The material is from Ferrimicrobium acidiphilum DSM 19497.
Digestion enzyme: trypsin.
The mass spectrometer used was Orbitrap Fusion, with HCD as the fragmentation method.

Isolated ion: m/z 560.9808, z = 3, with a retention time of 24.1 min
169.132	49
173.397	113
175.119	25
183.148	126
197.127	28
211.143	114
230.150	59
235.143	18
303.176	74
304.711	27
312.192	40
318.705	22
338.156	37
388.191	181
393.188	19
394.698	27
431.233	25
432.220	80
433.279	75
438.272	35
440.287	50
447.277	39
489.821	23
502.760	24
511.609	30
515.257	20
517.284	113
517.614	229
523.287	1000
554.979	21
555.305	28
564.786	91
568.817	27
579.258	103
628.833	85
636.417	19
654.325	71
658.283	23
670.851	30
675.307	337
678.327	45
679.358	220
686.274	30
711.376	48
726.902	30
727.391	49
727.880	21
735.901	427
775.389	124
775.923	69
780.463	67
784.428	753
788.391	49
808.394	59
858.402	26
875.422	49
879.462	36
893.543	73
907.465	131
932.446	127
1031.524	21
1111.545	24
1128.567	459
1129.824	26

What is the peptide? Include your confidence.
IPLTKPVGSLNEEQR
Match probability: 0.99

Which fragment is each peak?
175.119  y1
303.176  y2
432.220  y3
675.307  y5
338.156  y5++
788.391  y6
394.698  y6++
875.422  y7
932.446  y8
1031.524  y9
1128.567  y10
564.786  y10++
628.833  y11++
679.358  y12++
735.901  y13++
784.428  y14++
523.287  y14+++
211.143  b2
893.543  b9
447.277  b9++
658.283  y5-NH3
858.402  y7-NH3
1111.545  y10-NH3
670.851  y12-NH3++
726.902  y13-H2O++
727.391  y13-NH3++
775.923  y14-NH3++
438.272  b9-H2O++
183.148  a2
554.979  prec-H2O+++
555.305  prec-NH3+++
169.132  internal PV-CO
197.127  internal PV
230.150  internal TK
312.192  internal PLT
440.287  internal PLTK